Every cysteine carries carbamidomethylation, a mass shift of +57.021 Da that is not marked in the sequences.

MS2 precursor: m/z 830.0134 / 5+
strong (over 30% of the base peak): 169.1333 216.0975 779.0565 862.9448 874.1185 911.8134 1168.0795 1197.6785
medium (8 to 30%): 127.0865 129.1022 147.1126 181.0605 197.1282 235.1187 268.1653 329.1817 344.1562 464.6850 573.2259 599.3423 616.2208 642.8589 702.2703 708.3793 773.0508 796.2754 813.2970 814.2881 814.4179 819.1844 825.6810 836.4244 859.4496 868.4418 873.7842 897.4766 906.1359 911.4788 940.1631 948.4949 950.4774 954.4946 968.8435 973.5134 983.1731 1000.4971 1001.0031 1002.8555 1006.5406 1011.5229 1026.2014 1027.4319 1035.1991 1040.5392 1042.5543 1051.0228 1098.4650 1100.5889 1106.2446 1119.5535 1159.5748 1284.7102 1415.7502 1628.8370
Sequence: SQQNDEEPVATSQLLK(+43.01)PHTTSSPPDMSPFFLRQYVK (0.75)
Assignments: 147.1126 is y1, 1197.6785 is y9, 599.3423 is y9++, 1284.7102 is y10, 642.8589 is y10++, 1415.7502 is y11, 708.3793 is y11++, 814.4179 is y13++, 862.9448 is y14++, 1000.4971 is y17++, 1051.0228 is y18++, 1119.5535 is y19++, 873.7842 is y22+++, 911.4788 is y23+++, 983.1731 is y25+++, 1040.5392 is y27+++, 216.0975 is b2, 344.1562 is b3, 573.2259 is b5, 702.2703 is b6, 1027.4319 is b9, 1098.4650 is b10, 129.1022 is y1-H2O, 1159.5748 is y20-NH3++, 813.2970 is b7-H2O, 814.2881 is b7-NH3, 169.1333 is PV-CO internal, 197.1282 is PV internal, 235.1187 is PH internal, 268.1653 is PVA internal, 329.1817 is SQL internal, 874.1185 is y22+++ isotope, 911.8134 is y23+++ isotope, 1001.0031 is y17++ isotope

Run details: Digest: trypsin. Instrument = Orbitrap Exploris 480; fragmentation = HCD.